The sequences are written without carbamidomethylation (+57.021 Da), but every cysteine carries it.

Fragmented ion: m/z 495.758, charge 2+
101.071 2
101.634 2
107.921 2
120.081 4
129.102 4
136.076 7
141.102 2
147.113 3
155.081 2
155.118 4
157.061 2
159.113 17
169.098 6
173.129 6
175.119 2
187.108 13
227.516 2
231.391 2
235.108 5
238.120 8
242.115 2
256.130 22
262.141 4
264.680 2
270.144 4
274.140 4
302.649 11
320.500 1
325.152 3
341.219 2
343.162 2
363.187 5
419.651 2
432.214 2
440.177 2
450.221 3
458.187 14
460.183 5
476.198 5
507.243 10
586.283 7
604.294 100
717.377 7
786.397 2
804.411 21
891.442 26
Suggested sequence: VSSLPGSTDK
Certainty: secure
Modifications: none
Molecular formula: C41H71N11O17
Monoisotopic mass: 989.5029 Da
Explained intensity: 79%
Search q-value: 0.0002
Cleavage: one end was not made by the enzyme
Peak labels: 147.113 y1, 262.141 y2, 363.187 y3, 450.221 y4, 507.243 y5, 604.294 y6, 302.649 y6^2, 717.377 y7, 804.411 y8, 891.442 y9, 187.108 b2, 274.140 b3, 129.102 y1-H2O, 432.214 y4-H2O, 586.283 y6-H2O, 786.397 y8-H2O, 169.098 b2-H2O, 256.130 b3-H2O, 159.113 a2, 155.081 internal PG, 242.115 internal PGS, 343.162 internal PGST, 458.187 internal PGSTD

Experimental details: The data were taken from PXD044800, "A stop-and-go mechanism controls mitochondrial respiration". Sample species: Saccharomyces cerevisiae. Proteins were digested with trypsin. Note that the instrument was Orbitrap Exploris 480.